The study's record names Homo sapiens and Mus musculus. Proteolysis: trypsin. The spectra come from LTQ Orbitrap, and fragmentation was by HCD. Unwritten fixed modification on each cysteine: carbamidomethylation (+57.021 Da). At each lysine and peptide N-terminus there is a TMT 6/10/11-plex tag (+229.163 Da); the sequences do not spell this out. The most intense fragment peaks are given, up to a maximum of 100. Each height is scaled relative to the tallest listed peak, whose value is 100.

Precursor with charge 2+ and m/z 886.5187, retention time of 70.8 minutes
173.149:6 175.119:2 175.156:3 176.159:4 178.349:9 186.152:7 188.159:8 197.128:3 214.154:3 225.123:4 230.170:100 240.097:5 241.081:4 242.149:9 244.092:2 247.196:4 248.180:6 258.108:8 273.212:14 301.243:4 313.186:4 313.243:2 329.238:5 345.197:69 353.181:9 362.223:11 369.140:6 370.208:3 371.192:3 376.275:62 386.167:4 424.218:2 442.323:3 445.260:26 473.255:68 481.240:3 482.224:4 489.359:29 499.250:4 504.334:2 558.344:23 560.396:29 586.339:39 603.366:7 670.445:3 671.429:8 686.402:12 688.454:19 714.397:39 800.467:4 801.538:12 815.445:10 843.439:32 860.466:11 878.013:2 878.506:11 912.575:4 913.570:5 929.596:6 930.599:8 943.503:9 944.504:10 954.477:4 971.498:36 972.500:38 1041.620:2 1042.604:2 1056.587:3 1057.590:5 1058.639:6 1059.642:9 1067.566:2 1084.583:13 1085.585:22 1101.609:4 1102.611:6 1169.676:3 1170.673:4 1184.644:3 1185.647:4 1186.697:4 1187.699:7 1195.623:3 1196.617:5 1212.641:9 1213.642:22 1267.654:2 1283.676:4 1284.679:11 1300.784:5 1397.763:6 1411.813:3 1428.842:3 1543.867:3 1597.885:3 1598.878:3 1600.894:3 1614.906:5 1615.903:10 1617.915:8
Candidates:
1. DQLQEQLQALK	0.99
Calculated monoisotopic mass: 1771.0245 Da
Precursor mass error: -1.0 ppm
Intensity explained: 71%
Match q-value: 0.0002
Taxon: Homo sapiens
Residues whose order the peaks leave open: none
Peak identities: 230.170 intact tag; 345.197 b_1; 473.255 b_2; 376.275 y_1; 714.397 b_4; 586.339 b_3; 972.500 b_6 iso1; 971.498 b_6; 843.439 b_5; 489.359 y_2; 560.396 y_3; 445.260 a_2; 558.344 a_3; 688.454 y_4; 1084.583 b_7; 686.402 a_4; 801.538 y_5; 815.445 a_5; 944.504 a_6 iso1; 1212.641 b_8; 242.149 int(QL); 943.503 a_6; 353.181 int(LQE-H2O); 258.108 int(QE); 671.429 y_4-NH3; 1058.639 y_7; 929.596 y_6; 240.097 int(QE-H2O); 386.167 int(QEQ); 954.477 b_6-NH3; 912.575 y_6-NH3; 313.186 int(LQA); 499.250 int(QLQE); 1186.697 y_8; 1283.676 b_9; 370.208 int(QLQ); 1056.587 a_7; 214.154 int(QL-CO); 371.192 int(LQE); 1195.623 b_8-NH3; 670.445 y_4-H2O; 1169.676 y_8-NH3; 1184.644 a_8; 1041.620 y_7-NH3; 878.013 prec-NH3(2+)